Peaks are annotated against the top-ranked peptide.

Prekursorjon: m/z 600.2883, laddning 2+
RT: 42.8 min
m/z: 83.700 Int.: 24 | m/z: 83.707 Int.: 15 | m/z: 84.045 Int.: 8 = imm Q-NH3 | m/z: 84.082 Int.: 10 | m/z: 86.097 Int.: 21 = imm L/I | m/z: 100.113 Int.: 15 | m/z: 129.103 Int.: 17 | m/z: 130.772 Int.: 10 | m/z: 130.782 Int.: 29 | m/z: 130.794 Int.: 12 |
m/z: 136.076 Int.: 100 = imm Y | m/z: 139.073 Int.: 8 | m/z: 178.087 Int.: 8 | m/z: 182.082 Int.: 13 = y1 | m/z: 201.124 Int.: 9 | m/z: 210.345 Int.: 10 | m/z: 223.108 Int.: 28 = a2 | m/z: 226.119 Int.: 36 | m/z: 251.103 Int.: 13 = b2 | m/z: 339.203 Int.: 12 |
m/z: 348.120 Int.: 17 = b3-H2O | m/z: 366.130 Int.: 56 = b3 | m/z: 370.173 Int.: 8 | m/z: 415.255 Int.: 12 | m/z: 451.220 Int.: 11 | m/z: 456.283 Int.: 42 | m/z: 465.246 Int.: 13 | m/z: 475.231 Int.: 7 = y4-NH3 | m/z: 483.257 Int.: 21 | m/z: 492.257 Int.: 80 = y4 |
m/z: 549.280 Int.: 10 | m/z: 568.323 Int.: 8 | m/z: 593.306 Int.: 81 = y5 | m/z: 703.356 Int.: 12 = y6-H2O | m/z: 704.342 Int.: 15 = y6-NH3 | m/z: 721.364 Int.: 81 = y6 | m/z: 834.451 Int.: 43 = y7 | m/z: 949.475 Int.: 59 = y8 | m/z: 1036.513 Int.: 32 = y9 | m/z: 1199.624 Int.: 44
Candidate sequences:
- YSDLQTPGRY (prob. 99%)
Mods: none
Elemental formula: C53H78N14O18
Cleavages seen: 7 of 9
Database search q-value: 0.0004
Protein: Patched domain-containing protein 1 (PTCHD1, Q96NR3)
Observed mass: 1198.562 Da

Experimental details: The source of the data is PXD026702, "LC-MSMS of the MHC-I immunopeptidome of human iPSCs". Sample origin: Homo sapiens. The study profiles MHC class I-presented peptides of human induced pluripotent stem cells to find pluripotency-associated peptides that could serve as shared tumor-specific antigens. Three iPSC lines were analysed either untreated or after interferon gamma treatment to raise MHC-I levels, each in two technical injections. Conditions of this sample: strain: Fibro-iPSC; material: cells; treatment: interferon gamma; dose: 40 ng/mL; time: 72 hours; extract: MHC class I immunoprecipitation (W6/32). Protease treatment was omitted before the peptides were measured. Measurements were performed with Q Exactive HF as the instrument.